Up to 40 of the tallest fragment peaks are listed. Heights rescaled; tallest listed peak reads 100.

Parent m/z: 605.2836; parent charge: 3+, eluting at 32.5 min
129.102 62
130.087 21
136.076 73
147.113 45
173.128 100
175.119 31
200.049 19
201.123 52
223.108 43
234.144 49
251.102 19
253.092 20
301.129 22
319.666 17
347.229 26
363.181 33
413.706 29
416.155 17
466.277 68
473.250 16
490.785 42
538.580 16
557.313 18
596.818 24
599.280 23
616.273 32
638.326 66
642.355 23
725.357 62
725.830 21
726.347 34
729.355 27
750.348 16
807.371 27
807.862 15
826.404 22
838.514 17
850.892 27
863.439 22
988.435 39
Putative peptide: SLYHDISGDTSGDYRK
How sure: very strong
Mods: none | Elemental formula: C77H116N22O29 | Protein: Annexin A11 (ANXA11, P50995) | Species: Homo sapiens | Residues whose order the peaks leave open: S1-L2, H4-D5, S7-D9, G12-D13, Y14-R15
Peak labels:
y1	147.113
y3	466.277
y5	638.326
y5++	319.666
y6	725.357
y6++	363.181
y7	826.404
y7++	413.706
y13++	725.830
y14+++	538.580
b2	201.123
b5	616.273
b6	729.355
b9	988.435
y1-H2O	129.102
y1-NH3	130.087
a2	173.128
prec-H2O+++	599.280
internal HD	253.092
internal YH	301.129
internal YHD	416.155
Y immonium	136.076

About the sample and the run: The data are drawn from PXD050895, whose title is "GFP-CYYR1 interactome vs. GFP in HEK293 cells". The sample was taken from Homo sapiens. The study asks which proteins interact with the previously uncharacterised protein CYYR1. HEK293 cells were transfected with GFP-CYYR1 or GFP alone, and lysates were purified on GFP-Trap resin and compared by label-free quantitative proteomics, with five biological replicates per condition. Sample details: strain: HEK293; material: cell lysate; extract: GFP-Trap affinity pull-down. Proteins were cut into peptides with trypsin. MS instrument: Q Exactive HF-X | fragmentation: HCD.